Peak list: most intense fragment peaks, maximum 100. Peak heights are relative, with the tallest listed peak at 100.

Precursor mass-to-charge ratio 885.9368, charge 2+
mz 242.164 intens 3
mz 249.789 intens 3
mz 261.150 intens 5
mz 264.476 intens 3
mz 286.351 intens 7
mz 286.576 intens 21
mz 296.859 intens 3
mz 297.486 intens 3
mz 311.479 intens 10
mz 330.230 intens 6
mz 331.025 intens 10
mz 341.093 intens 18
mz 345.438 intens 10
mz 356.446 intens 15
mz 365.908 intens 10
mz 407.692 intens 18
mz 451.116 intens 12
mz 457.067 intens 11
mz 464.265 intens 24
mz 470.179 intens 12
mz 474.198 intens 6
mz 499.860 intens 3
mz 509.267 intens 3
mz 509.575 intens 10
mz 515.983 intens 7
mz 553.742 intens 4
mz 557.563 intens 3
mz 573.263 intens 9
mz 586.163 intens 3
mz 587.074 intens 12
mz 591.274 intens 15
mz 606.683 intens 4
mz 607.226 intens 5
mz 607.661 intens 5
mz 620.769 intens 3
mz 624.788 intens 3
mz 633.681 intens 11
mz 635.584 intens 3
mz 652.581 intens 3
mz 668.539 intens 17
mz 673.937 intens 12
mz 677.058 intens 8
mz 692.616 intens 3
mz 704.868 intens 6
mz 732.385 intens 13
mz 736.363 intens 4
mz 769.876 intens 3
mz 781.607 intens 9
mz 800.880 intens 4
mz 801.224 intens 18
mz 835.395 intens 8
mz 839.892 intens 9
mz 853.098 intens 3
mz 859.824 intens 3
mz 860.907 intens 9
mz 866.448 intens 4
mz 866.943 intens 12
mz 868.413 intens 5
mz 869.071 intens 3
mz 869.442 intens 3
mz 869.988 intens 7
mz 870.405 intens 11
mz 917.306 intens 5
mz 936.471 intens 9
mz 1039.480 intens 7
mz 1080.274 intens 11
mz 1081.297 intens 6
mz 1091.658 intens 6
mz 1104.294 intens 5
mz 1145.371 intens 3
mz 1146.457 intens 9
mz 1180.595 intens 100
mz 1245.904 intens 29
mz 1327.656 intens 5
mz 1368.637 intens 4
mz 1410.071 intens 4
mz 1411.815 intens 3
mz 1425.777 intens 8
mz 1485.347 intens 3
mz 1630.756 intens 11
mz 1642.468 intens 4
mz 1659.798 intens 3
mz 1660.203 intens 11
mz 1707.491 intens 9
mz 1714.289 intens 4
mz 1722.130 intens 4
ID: AVESGFPFGFSLEQ(+0.98)VR
Certainty: highly likely, 85%
Mods: deamidation on Q14
Formula: C82H119N19O25
Calculated monoisotopic mass: 1769.8625 Da
Precursor error: -1.9 ppm
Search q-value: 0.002
Protein's organism: Bombyx mori
Precursor neutral mass: 1769.859 Da
Residues whose order the peaks leave open: A1-V2, S4-G5, P7-F8, G9-F10, S11-E13, Q14-R16
Interpreted peaks:
732.385  y(6)
936.471  y(8)
1180.595  y(10)
1327.656  y(11)
736.363  y(13) 2+
800.880  y(14) 2+
591.274  b(6)
835.395  b(8)
1039.480  b(10)
1368.637  b(13)
573.263  b(6)-H2O

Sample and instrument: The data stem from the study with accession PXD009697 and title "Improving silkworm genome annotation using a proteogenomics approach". The sample was prepared from Bombyx mori. Digestion enzyme: trypsin. MS/MS acquired on LTQ Orbitrap.